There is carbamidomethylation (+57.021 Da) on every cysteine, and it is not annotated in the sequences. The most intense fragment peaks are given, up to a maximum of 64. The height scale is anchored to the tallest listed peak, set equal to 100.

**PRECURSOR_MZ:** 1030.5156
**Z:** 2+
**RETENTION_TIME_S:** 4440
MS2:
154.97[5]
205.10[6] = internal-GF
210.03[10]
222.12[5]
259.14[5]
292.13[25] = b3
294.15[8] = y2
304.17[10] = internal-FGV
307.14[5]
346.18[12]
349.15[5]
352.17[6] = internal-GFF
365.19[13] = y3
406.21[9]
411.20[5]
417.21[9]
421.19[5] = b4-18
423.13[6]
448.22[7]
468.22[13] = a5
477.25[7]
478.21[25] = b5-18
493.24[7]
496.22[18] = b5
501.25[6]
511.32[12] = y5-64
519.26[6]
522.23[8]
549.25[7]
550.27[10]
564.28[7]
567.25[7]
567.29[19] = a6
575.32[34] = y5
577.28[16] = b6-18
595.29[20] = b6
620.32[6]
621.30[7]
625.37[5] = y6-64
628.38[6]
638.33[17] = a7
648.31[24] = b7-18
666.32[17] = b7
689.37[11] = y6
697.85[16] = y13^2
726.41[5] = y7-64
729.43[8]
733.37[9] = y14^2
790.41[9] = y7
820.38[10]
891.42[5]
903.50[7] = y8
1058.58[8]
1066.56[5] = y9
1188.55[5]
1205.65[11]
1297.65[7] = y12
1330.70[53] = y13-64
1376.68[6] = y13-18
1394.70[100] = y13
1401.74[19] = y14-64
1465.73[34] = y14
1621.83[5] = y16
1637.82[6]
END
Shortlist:
- SGFFGVAPGSSYLTNPIAM(ox)K, 99%
Calculated monoisotopic mass: 2059.0085 Da
Error: +4.0 ppm
Explained intensity: 73%
Bond coverage: 13 of 19
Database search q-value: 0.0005
From protein: phosphoenolpyruvate carboxykinase (GTP) (PLOB_00004381, A0ABN8QBF0)
Position in protein: 326-345
Organism: Porites lobata
Precursor neutral mass: 2059.017 Da

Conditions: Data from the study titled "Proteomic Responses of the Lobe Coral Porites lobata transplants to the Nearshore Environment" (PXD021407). The sample material stems from Porites lobata. Recorded for this sample: material: coral fragment; extract: host S9 post-mitochondrial protein fraction, tryptic digest. Protease for the digest: trypsin. Acquisition details: instrument Q Exactive, fragmentation HCD.